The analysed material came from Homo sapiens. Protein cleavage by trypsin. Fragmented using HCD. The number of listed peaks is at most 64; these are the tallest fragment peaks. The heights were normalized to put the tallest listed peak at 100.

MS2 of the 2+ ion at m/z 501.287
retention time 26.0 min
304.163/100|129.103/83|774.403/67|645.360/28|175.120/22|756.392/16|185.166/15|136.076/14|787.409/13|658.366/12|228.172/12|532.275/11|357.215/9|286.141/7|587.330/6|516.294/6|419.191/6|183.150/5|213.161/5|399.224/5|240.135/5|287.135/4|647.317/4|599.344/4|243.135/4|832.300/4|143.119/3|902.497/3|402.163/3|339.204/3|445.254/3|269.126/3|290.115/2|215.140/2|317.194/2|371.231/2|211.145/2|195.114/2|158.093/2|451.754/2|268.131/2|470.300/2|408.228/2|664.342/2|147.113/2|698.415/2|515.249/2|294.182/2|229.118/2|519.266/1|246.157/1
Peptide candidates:
1) VKEIIDER (99%)
Modifications: none | Calculated mass: 1000.5553 Da | Intensity explained: 59% | Bond coverage: 7 of 7 | Protein match: DNA (cytosine-5)-methyltransferase 3A (DNMT3A, Q9Y6K1) | Taxon: Homo sapiens | Measured neutral mass: 1000.559 Da
Identified fragments: 175.120: y1, 304.163: y2, 419.191: y3, 532.275: y4, 645.360: y5, 774.403: y6, 902.497: y7, 451.754: y7^2, 228.172: b2, 357.215: b3, 470.300: b4, 698.415: b6, 158.093: y1-NH3, 287.135: y2-NH3, 402.163: y3-NH3, 515.249: y4-NH3, 756.392: y6-H2O, 211.145: b2-NH3, 339.204: b3-H2O, 215.140: int(EI-CO), 229.118: int(ID), 243.135: int(EI), 371.231: int(KEI)